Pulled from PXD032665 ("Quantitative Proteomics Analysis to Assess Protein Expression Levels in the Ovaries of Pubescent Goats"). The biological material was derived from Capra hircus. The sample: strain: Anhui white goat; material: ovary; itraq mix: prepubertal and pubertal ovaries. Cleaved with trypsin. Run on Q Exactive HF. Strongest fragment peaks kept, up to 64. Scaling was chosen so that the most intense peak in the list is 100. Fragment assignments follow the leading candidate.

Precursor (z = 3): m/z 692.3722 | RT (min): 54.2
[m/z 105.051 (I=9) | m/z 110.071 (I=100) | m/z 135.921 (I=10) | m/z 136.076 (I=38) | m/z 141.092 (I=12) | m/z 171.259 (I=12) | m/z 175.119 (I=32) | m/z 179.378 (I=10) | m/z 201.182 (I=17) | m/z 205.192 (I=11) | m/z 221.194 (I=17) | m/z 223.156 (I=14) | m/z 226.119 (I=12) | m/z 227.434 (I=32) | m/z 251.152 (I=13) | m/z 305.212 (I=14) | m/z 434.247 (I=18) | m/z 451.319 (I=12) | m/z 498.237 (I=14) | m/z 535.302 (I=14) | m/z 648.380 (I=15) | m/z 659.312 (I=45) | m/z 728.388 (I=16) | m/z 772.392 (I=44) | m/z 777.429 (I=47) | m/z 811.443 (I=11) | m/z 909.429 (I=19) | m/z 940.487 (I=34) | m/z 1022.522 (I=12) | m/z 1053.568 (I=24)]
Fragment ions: 110.071 = immonium H, 777.429 = b4, 659.312 = y6, 772.392 = y7, 136.076 = immonium Y, 940.487 = b5, 175.119 = y1, 1053.568 = b6, 434.247 = b1, 648.380 = b3, 498.237 = y4-NH3, 535.302 = b2, 305.212 = cleaved tag, 1022.522 = y9, 226.119 = internal PQ
First choice: (itraq8)-ETLEYLLHLGSPQDR
Conf.: 0.99
Lower-ranked matches: nothing close
PTMs: an iTRAQ 8-plex tag on the N-terminus; Intensity explained: 68%; Bonds covered: 9 of 14; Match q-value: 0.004; Measured neutral mass: 2074.095 Da